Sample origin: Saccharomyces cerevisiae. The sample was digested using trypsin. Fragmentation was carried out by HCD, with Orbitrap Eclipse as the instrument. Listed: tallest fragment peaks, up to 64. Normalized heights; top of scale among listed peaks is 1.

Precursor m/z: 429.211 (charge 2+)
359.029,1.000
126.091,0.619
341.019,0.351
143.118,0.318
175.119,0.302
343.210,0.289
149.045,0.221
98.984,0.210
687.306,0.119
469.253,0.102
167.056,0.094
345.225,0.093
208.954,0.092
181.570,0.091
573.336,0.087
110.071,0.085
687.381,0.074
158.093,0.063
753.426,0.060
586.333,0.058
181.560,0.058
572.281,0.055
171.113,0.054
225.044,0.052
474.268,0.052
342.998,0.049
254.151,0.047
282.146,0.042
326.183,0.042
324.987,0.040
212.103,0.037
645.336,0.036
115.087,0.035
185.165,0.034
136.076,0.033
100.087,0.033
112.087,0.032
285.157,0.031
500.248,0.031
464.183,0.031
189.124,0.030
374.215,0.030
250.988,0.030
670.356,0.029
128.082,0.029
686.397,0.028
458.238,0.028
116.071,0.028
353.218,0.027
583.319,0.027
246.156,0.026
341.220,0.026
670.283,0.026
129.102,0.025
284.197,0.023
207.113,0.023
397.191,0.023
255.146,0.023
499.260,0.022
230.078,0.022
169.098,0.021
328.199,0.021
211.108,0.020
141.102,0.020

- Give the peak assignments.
  112.087 (imm. R-17); 143.118 (a2); 158.093 (y1-17); 171.113 (b2); 175.119 (y1); 246.156 (y2); 326.183 (y3-17); 343.210 (y3); 458.238 (y4); 572.281 (y5); 670.283 (y6-17); 687.306 (y6)

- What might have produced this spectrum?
  GLDNDPAR
Probability correct: 99%
Other contenders: -

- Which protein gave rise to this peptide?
  Uncharacterized vacuolar membrane protein YNL115C (YNL115C, P53925), residues 5 to 12.

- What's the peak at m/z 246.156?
  Peak at m/z 246.156, assigned y2: the last 2 residues (AR), charge 1+.

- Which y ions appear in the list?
  y1, y2, y3, y4, y5 and y6.

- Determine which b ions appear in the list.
  b2.